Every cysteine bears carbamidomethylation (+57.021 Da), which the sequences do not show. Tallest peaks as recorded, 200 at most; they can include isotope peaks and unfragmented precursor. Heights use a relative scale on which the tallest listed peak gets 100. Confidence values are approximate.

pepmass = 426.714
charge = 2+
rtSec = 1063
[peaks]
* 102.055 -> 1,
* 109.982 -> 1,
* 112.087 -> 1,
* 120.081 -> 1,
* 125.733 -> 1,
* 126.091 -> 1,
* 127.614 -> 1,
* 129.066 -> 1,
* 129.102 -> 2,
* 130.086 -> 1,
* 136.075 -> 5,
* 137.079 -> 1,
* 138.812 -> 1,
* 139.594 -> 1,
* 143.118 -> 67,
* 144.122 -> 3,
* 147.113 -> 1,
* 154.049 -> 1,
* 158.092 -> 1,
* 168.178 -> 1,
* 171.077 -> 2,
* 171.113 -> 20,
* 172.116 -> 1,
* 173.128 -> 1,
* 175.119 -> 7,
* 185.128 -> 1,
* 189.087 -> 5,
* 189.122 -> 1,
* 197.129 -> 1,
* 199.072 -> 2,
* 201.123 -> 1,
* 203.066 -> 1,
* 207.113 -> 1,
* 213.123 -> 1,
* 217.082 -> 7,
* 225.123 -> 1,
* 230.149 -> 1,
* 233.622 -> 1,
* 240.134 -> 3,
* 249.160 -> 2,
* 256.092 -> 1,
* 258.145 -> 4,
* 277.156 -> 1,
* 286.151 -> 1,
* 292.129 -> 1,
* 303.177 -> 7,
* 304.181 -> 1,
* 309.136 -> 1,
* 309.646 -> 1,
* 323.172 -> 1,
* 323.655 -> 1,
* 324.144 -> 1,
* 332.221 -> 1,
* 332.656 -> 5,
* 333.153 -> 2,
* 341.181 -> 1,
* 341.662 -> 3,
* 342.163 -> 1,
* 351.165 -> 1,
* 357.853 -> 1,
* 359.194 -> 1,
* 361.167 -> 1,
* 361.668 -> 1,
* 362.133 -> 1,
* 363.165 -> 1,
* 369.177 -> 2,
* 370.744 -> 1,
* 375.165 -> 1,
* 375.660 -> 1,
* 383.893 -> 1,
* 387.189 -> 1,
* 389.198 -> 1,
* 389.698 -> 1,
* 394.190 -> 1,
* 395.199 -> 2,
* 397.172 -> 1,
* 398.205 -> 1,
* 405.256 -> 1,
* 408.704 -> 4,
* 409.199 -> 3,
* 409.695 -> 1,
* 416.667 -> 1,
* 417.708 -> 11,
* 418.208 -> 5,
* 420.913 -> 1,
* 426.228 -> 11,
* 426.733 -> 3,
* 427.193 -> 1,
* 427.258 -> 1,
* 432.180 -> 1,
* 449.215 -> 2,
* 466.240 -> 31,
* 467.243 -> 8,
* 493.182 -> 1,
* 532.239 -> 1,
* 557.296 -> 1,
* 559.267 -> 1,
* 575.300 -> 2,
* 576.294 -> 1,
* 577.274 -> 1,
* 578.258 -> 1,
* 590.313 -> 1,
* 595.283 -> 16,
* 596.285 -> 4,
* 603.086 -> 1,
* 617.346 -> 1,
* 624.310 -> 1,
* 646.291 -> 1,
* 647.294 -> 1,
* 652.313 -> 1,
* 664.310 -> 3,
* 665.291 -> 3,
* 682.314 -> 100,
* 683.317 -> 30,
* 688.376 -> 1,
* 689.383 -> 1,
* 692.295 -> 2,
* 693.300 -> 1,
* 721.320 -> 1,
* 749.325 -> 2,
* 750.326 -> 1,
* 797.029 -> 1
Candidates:
1. GLSEYQR | firm, 99%
Modified residues: none
Chemical formula: C36H57N11O13
Cleavages seen: 6 of 6
Order not fixed by the main ion series: none
Explained peaks:
y5: 682.314
a2: 143.118
y3: 466.240
y5 13C: 683.317
b2: 171.113
y4: 595.283
prec-18^2+: 417.708
y3 13C: 467.243
internal-SE: 217.082
y1: 175.119
y2: 303.177
internal-SE-28: 189.087
prec-18^2+ 13C: 418.208
Y immonium: 136.075
y5-18^2+: 332.656
y4 13C: 596.285
b3: 258.145
y5-18: 664.310
a2 13C: 144.122
y5^2+: 341.662
b3-18: 240.134
y5-17: 665.291
b4-18: 369.177
y3-17: 449.215
internal-SE-18: 199.072
y4-18: 577.274
y2-17: 286.151
b2 13C: 172.116
y6-18^2+: 389.198
y5^2+ 13C: 342.163
internal-LS-28: 173.128
y4-17: 578.258
internal-LS: 201.123
internal-YQ: 292.129
y2 13C: 304.181
Y immonium 13C: 137.079
R-17 immonium: 112.087
y6^2+: 398.205
b4: 387.189
y6-18^2+ 13C: 389.698
a3: 230.149
b5-18: 532.239
y1-17: 158.092
E immonium: 102.055
a4: 359.194

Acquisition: Experimental condition: run type: standard. How were the ions fragmented? By HCD. Source: synthetic peptides.